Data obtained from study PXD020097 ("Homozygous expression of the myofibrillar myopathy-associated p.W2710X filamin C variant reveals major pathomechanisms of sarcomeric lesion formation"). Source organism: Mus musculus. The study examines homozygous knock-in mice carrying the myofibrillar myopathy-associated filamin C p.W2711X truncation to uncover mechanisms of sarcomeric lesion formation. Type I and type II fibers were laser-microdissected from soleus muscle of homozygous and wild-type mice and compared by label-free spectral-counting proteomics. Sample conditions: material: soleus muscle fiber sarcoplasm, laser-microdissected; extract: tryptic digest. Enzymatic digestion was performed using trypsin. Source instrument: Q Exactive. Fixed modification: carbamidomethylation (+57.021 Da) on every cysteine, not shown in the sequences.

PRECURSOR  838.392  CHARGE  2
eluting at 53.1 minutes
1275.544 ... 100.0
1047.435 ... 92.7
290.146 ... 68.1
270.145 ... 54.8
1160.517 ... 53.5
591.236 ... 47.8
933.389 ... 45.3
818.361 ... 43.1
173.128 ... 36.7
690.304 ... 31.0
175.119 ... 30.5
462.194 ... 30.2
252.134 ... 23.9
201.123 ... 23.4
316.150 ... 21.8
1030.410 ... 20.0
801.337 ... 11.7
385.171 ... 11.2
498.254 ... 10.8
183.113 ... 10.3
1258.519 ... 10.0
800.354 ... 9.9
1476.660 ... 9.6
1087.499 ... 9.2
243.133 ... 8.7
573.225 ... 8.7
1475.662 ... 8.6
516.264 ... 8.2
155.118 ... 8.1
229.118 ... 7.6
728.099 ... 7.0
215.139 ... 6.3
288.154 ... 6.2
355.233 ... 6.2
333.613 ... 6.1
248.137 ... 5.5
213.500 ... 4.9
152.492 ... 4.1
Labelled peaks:
y1 +R	175.119
y2 +D	290.146
y4 +GD	462.194
y5 +E	591.236
y6 +V	690.304
y7 +Q	818.361
y8 +D	933.389
y9 +N	1047.435
y10 +L	1160.517
y11 +D	1275.544
y13 +SI	1475.662
b2 +LS	201.123
b3 +S	288.154
b5 +ID	516.264
y5-H2O	573.225
y7-H2O	800.354
y7-NH3	801.337
y9-NH3	1030.410
y11-NH3	1258.519
b2-H2O	183.113
b3-H2O	270.145
b5-H2O	498.254
a2	173.128
ID internal	229.118
SID internal	316.150
y13 isotope	1476.660
Assignment: LSSIDLNDQVEGDDR (confidence 99%)
PTMs: none
Formula: C67H110N20O30
Calculated monoisotopic mass: 1674.7697 Da
Explained intensity: 89%
Bonds covered: 12 of 14
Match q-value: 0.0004
Order not fixed by the main ion series: L1-S2, G12-D13